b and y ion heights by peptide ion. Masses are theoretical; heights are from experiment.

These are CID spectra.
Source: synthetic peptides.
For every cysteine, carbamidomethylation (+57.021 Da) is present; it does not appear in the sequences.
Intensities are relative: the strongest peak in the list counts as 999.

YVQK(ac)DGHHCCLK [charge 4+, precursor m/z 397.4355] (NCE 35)
147.113	30	y1
263.139	150	b2
281.155	60	b4++
285.464	10	y6+++
290.633	40	y4++
304.471	200	y7+++
336.495	20	b8+++
338.669	30	b5++
359.162	60	y5++
391.198	210	b3
420.228	10	y3
427.692	20	y6++
442.201	999	y10+++
456.202	160	y7++
475.224	470	y11+++
480.876	20	b11+++
504.238	40	b8++
513.716	180	y8++
580.258	30	y4
598.769	90	y9++
662.798	20	y10++
676.330	30	b5
717.317	10	y5

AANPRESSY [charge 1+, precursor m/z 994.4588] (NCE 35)
510.278	258	b5
639.321	193	b6
641.289	16	y5
726.353	113	b7
738.342	999	y6
813.385	290	b8
852.385	97	y7
923.422	32	y8

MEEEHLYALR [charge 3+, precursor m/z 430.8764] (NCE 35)
261.090	110	b2
288.203	10	y2
318.197	40	y5++
328.621	40	b5++
359.240	70	y3
385.163	30	b6++
386.727	60	y6++
390.133	20	b3
451.248	70	y7++
515.769	559	y8++
522.303	130	y4
580.291	999	y9++
635.388	60	y5
656.234	50	b5

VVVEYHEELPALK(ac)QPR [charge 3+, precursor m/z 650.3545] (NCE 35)
199.144	30	b2
272.172	80	y2
285.672	20	y4++
298.213	10	b3
342.214	40	y5++
400.230	210	y3
426.259	999	y7++
427.255	120	b4
482.801	90	y8++
493.235	30	b8++
549.777	180	b9++
570.336	280	y4
598.303	100	b10++
633.822	200	b11++
680.373	20	y11++
683.420	170	y5
690.364	180	b12++
754.457	100	y6
761.904	40	y12++
775.417	310	b13++
826.426	70	y13++
839.446	100	b14++
851.510	250	y7
875.960	659	y14++
887.972	60	b15++
985.463	100	b8
1098.547	549	b9
1266.636	50	b11
1379.721	10	b12

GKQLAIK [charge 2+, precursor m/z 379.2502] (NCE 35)
147.113	260	y1
186.124	320	b2
260.197	160	y2
306.197	20	b6++
314.182	100	b3
331.234	360	y3
350.739	649	y6++
427.266	90	b4
444.318	310	y4
498.303	130	b5
572.377	999	y5
611.388	410	b6
700.472	40	y6

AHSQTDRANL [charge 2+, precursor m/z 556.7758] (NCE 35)
209.103	515	b2
246.145	16	y2
296.135	78	b3
398.688	31	b7++
424.194	31	b4
434.207	78	b8++
452.728	31	y8++
473.283	172	y4
491.228	656	b9++
521.257	250	y9++
525.242	94	b5
588.310	62	y5
640.269	62	b6
689.358	140	y6
796.370	31	b7
817.416	359	y7
867.407	47	b8
904.448	999	y8

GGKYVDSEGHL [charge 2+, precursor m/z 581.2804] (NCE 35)
243.145	170	b3
269.161	60	y2
326.182	130	y3
329.146	20	y6++
378.680	30	y7++
406.208	450	b4
418.693	20	b8++
447.204	20	b9++
455.225	110	y4
460.211	30	y8++
505.277	450	b5
515.733	999	b10++
524.259	779	y9++
542.257	659	y5
552.770	20	y10++
620.304	460	b6
657.284	440	y6
707.336	10	b7
756.352	519	y7
836.378	50	b8
893.400	50	b9
919.416	709	y8
1030.459	30	b10
1047.510	20	y9

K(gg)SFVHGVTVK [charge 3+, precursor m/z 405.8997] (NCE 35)
147.113	180	y1
246.181	50	y2
252.163	10	y5++
288.661	10	b4++
320.692	460	y6++
330.177	70	b2
347.229	110	y3
357.190	829	b5++
370.227	210	y7++
385.701	180	b6++
435.235	90	b7++
443.761	480	y8++
446.297	70	y4
477.246	689	b3
485.759	669	b8++
487.277	799	y9++
503.319	999	y5
535.293	330	b9++
576.314	260	b4
640.378	210	y6
713.373	20	b5
739.446	30	y7
869.463	30	b7
886.515	30	y8
970.510	20	b8
973.547	70	y9

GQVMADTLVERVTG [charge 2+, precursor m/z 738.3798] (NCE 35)
285.156	143	b3
416.196	48	b4
432.257	380	y4
487.233	476	b5
561.299	714	y5
600.806	143	b11++
602.260	143	b6
645.840	238	y12++
650.340	143	b12++
660.367	761	y6
700.864	143	b13++
703.308	333	b7
709.869	523	y13++
773.452	380	y7
816.392	428	b8
874.499	238	y8
915.460	380	b9
989.526	999	y9
1044.503	238	b10
1060.563	476	y10
1191.604	476	y11
1290.672	143	y12

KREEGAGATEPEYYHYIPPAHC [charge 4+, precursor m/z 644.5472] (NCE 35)
285.203	20	b2
291.129	30	y5++
300.659	10	b5++
316.107	30	y2
336.177	40	b6++
347.671	10	y6++
364.688	30	b7++
386.511	40	y9+++
387.145	20	y3
400.206	110	b8++
414.246	30	b3
429.202	20	y7++
450.730	90	b9++
473.556	10	b13+++
483.880	40	y11+++
484.197	60	y4
497.732	110	y8++
515.252	450	b10++
516.231	290	y12+++
543.289	50	b4
559.245	30	y13+++
563.778	30	b11++
573.597	220	b15+++
579.263	30	y9++
581.250	569	y5
592.928	60	y14+++
600.310	200	b5
616.607	100	y15+++
628.299	330	b12++
635.614	170	y16+++
659.293	20	y17+++
660.795	70	y10++
665.646	110	b17+++
671.347	70	b6
678.300	10	y18+++
694.334	120	y6
697.997	30	b18+++
709.831	30	b13++
721.314	20	y19+++
725.316	40	y11++
728.369	50	b7
730.348	20	b19+++
754.027	50	b20+++
764.328	30	y20+++
773.843	999	y12++
791.363	100	b14++
799.406	150	b8
816.362	60	y21+++
838.364	90	y13++
857.397	80	y7
859.892	90	b15++
888.888	210	y14++
900.453	30	b9
924.406	20	y15++
941.424	40	b16++
952.917	20	y16++
988.436	20	y17++
994.456	30	y8
997.966	140	b17++
1029.496	70	b10
1046.492	10	b18++
1130.537	40	b20++

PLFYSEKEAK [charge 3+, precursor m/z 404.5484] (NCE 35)
147.113	40	y1
211.144	130	b2
218.150	270	y2
238.147	20	y4++
302.669	20	y5++
346.185	20	y6++
347.193	60	y3
358.213	50	b3
427.716	70	y7++
433.226	10	b7++
475.287	60	y4
497.748	300	b8++
501.251	999	y8++
521.276	60	b4
533.266	70	b9++
557.793	539	y9++
604.330	30	y5
608.308	30	b5
691.362	110	y6
737.350	20	b6
854.425	50	y7
865.445	20	b7

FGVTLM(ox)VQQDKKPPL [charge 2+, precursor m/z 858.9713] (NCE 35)
326.207	699	y3
454.302	90	y4
518.297	20	b5
582.397	140	y5
600.326	20	y10++
656.868	20	y11++
665.333	20	b6
696.371	30	b12++
697.424	40	y6
707.392	50	y12++
744.898	140	b13++
756.926	20	y13++
764.401	30	b7
785.437	20	y14++
793.424	40	b14++
825.483	40	y7
892.460	30	b8
953.541	50	y8
1020.518	30	b9
1052.610	70	y9
1135.545	230	b10
1199.645	90	y10
1263.640	120	b11
1312.729	10	y11
1391.735	999	b12

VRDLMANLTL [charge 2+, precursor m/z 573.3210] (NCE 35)
233.150	190	y2
346.234	30	y3
371.204	10	b3
400.708	30	b7++
457.250	150	b8++
460.277	50	y4
484.288	80	b4
507.774	999	b9++
531.314	50	y5
615.328	100	b5
662.354	20	y6
686.365	110	b6
800.408	110	b7
913.492	410	b8
1014.540	60	b9

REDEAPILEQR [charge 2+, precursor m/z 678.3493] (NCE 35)
286.151	230	b2
303.178	769	y2
329.698	110	y5++
349.659	20	b6++
401.178	879	b3
413.743	10	y7++
432.220	30	y3
462.743	10	b8++
527.264	10	b9++
530.221	390	b4
545.304	50	y4
601.258	230	b5
658.388	20	y5
698.310	20	b6
755.441	250	y6
811.394	270	b7
826.478	579	y7
924.479	310	b8
955.521	899	y8
1053.521	999	b9
1070.548	150	y9
1181.580	160	b10
1199.590	150	y10